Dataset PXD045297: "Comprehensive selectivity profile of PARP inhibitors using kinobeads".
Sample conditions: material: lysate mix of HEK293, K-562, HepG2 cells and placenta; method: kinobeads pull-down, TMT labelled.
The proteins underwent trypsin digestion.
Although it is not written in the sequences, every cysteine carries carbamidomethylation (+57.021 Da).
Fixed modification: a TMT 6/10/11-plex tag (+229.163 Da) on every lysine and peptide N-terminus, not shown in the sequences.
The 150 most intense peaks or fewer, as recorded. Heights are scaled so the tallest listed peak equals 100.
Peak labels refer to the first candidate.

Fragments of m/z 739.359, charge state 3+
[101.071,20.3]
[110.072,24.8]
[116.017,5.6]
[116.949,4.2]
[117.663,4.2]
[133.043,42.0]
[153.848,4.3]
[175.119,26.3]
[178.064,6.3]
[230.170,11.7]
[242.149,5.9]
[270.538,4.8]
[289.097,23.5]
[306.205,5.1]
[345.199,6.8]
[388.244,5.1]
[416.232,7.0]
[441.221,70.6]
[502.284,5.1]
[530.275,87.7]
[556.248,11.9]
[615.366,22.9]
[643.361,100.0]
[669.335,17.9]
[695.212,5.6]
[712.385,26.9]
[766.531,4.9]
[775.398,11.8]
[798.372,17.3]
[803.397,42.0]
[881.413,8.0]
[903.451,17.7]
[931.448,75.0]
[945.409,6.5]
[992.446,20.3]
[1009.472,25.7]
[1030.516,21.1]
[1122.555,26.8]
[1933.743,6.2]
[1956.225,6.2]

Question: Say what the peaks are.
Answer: y1+ +R = 175.12, y3+ +HE = 441.22, y4+ +D = 556.25, y5+ +L = 669.34, y6+ +E = 798.37, y7+ +M[Oxidation] = 945.41, b1+ +D = 345.20, b2+ +A = 416.23, b3+ +N = 530.28, b4+ +L = 643.36, b5+ +C = 803.40, b6+ +Q = 931.45, b7+ +V = 1030.52, y7-CH4SO+ = 881.41, y8-CH4SO+ = 1009.47, y9-CH4SO+ = 1122.56, a2+ = 388.24, a3+ = 502.28, a4+ = 615.37, a5+ = 775.40, a6+ = 903.45, int(IQ) = 242.15, int(CQ) = 289.10, imm Q = 101.07, imm H = 110.07, imm C(cam) = 133.04, cleaved tag = 230.17

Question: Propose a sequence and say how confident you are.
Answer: DANLCQVIQM[Oxidation]ELDHER (confidence 99%)